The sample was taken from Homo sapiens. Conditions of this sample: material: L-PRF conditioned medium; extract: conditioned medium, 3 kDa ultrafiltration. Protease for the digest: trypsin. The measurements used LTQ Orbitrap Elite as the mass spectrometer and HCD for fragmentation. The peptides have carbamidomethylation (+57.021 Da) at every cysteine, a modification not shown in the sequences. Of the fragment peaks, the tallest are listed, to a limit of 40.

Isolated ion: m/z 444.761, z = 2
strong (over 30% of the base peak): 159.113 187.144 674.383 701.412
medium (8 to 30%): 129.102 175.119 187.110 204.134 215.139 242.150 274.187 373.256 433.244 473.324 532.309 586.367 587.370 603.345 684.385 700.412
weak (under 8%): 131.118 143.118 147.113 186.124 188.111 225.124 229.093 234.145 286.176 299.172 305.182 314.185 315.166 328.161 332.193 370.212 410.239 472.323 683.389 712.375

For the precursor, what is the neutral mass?
Mass (neutral) 887.507 Da, computed as (m/z − 1.00728) × 2.

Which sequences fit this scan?
TLAAVGAASK
Estimated probability: 0.99

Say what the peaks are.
{"129.102": "y1-H2O", "147.113": "y1", "187.144": "a2", "215.139": "b2", "234.145": "y2", "242.150": "internal AAV", "286.176": "b3", "299.172": "internal AAVG", "305.182": "y3", "433.244": "y5", "532.309": "y6", "603.345": "y7", "674.383": "y8"}

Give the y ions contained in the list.
y1, y2, y3, y5, y6, y7 and y8.